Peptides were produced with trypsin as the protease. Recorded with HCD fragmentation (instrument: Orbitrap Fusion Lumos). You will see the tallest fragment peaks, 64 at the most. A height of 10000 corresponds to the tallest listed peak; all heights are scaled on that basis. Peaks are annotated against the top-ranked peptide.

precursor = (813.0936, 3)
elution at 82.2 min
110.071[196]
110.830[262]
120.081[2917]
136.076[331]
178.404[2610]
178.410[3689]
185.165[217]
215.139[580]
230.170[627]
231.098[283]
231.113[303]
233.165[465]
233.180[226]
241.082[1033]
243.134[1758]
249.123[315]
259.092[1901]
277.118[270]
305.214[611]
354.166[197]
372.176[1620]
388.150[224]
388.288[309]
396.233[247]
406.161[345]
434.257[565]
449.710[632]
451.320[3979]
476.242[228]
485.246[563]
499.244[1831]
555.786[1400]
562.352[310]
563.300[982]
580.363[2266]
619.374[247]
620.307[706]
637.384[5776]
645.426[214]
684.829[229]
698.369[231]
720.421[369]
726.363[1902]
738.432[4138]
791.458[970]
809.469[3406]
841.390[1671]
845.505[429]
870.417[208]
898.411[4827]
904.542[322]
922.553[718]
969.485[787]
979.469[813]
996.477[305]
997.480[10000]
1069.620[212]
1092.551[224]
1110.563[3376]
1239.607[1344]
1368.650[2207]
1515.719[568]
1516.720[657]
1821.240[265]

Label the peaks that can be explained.
y1 +K(tmtpro) 451.320
y2 +E 580.363
y3 +G 637.384
y4 +T 738.432
y5 +A 809.469
y6 +L 922.553
y7 +F 1069.620
b1 +(tmtpro)-E 434.257
b2 +E 563.300
b3 +Y 726.363
b4 +N(deam) 841.390
b5 +G 898.411
b6 +V 997.480
b7 +I 1110.563
b8 +E 1239.607
b9 +E 1368.650
b10 +F 1515.719
y2-H2O 562.352
y3-H2O 619.374
y4-H2O 720.421
y5-H2O 791.458
y5-H2O++ 396.233
y6-H2O 904.542
b6-H2O 979.469
b7-H2O 1092.551
a3 698.369
a5 870.417
a6 969.485
int(IE-CO) 215.139
int(EE-CO) 231.098
int(EE-H2O) 241.082
int(IE) 243.134
int(EF-CO) 249.123
int(EE) 259.092
int(EF) 277.118
int(IEE-H2O) 354.166
int(IEE) 372.176
int(EEF-H2O) 388.150
int(EEF) 406.161
F immonium 120.081
Y immonium 136.076
tag ion 305.214
b10 M+1 1516.720

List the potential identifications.
(tmtpro)-EEYN(deam)GVIEEFLATGEK(tmtpro)
ID confidence: 0.99

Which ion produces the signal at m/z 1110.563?
m/z 1110.563: b7, the first 7 residues (EEYNGVI), charge 1+.